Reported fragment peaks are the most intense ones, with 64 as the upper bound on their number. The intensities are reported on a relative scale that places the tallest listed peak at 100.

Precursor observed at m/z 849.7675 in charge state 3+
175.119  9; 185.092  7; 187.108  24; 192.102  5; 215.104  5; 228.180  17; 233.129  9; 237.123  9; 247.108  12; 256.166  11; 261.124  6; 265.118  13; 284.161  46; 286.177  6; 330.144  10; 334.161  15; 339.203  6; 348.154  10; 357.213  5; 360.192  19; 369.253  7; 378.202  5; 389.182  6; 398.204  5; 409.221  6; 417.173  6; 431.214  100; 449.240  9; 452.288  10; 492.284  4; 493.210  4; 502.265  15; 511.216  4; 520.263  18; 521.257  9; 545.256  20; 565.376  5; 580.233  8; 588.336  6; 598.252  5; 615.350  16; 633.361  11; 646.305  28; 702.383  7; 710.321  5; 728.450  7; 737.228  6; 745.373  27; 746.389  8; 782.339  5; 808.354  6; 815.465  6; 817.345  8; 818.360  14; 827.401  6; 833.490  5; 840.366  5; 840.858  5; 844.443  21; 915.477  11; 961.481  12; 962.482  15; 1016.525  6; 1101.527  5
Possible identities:
- YTIAALLSPYSYSTTAVVTNPK[+58.0055]E (more likely than not)
Precursor neutral mass: 2546.281 Da
Peak annotations: 185.09 internal SP; 233.13 internal PY-CO; 237.12 a2; 247.11 b2-H2O; 256.17 internal IAA; 261.12 internal PY; 265.12 b2; 284.16 internal PK[+58.0055]; 286.18 internal TIA; 330.14 internal SPY-H2O; 334.16 y2; 348.15 internal SPY; 357.21 internal TIAA; 360.19 b3-H2O; 369.25 internal IAAL; 378.20 b3; 398.20 internal NPK[+58.0055]; 431.21 y3; 449.24 b4; 502.27 b5-H2O; 511.22 internal PYSY; 545.26 y4; 598.25 internal PYSYS; 615.35 b6-H2O; 633.36 b6; 646.31 y5; 745.37 y6; 815.47 b8-H2O; 844.44 y7; 915.48 y8; 1016.53 y9

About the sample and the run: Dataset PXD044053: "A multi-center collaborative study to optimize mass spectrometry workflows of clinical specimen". Sample organism: Homo sapiens. Protein cleavage by trypsin. For these spectra the fragmentation method was HCD.